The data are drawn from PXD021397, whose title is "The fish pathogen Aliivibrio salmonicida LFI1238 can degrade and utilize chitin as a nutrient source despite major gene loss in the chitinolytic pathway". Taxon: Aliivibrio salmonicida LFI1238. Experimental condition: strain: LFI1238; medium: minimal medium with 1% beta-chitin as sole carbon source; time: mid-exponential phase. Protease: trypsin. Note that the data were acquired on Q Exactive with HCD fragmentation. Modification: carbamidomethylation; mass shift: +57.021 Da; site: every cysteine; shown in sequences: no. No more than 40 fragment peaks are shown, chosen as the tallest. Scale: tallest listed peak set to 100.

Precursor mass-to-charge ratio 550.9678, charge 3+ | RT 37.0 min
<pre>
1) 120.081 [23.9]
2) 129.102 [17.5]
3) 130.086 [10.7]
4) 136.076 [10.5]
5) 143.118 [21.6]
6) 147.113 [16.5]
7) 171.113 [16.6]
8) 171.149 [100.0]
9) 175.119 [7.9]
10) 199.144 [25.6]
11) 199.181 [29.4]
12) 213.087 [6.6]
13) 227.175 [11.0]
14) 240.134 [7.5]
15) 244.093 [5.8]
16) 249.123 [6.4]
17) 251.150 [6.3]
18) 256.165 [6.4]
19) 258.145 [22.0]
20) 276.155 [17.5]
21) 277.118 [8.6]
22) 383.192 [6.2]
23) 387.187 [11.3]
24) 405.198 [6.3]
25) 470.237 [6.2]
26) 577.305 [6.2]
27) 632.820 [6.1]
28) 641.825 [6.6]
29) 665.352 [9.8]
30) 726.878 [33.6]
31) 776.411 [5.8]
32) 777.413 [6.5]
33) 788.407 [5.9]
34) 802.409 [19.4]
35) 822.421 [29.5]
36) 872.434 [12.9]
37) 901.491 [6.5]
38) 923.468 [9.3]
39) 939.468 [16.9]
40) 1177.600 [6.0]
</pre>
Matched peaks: y1 147.113, y2 276.155, y3 405.198, y5 665.352, y6 802.409, y7 939.468, y7(2+) 470.237, y9(2+) 577.305, y10(2+) 641.825, y12(2+) 726.878, y13(2+) 776.411, b2 199.144, b3 256.165, y1-H2O 129.102, y1-NH3 130.086, y2-H2O 258.145, y3-H2O 387.187, y10-H2O(2+) 632.820, a2 171.149, internal-GL-CO 143.118, internal-GL 171.113, internal-FE-CO 249.123, internal-LH 251.150, internal-FE 277.118, imm. F 120.081
Call: VVGLETLHHLFEEK [almost certain]
Molecular formula: C76H119N19O22
Calculated mass: 1649.8777 Da
Precursor error: +2.3 ppm
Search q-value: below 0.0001
Organism: Aliivibrio salmonicida
Measured neutral mass: 1649.882 Da
Order not shown by the fragments: T6-L7, L10-F11